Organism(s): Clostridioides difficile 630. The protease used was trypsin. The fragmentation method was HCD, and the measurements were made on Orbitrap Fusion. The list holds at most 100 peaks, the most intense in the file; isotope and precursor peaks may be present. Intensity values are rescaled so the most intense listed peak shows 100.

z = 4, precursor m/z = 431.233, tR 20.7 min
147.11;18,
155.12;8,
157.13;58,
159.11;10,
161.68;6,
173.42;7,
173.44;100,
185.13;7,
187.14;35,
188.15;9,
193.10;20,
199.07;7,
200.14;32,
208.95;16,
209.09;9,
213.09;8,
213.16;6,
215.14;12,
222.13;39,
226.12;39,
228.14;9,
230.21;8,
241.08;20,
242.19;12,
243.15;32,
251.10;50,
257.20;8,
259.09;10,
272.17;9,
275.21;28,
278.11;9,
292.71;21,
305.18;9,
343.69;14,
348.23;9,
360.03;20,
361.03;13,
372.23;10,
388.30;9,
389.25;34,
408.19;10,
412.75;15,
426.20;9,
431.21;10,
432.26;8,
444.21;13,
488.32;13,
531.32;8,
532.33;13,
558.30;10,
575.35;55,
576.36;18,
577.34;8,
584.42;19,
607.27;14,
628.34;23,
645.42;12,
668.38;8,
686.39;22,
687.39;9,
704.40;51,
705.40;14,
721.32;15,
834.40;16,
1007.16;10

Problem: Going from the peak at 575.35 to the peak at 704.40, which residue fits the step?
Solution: Observed 129.05, residue mass 129.04, matched to glutamate (E).

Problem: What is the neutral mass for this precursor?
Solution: 1720.903 Da, obtained as 4 × (m/z − 1.00728).

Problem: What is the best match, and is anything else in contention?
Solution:
1) ALKEEGYNIESVNKK	high, 99%

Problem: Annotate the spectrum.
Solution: a2 at 157.13, y5 at 575.35, y6 at 704.40, y3 at 389.25, y2 at 275.21, b6 at 628.34, y6-H2O at 686.39, y1 at 147.11, y6 iso1 at 705.40, y6-H2O^2 at 343.69, y4 at 488.32, b8-H2O^2 at 444.21, y3-NH3 at 372.23, y2-H2O at 257.20, b2 at 185.13

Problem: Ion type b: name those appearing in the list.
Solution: b2 and b6.

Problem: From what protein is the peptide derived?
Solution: Bifunctional ligase/repressor BirA (birA, Q181F8), residues 39 to 53.

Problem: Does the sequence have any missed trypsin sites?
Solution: The missed-cleavage count is 2, with no cut after K3 and K14.

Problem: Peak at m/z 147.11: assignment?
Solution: Assignment for m/z 147.11: y1, i.e. the last residue (K), charge 1+.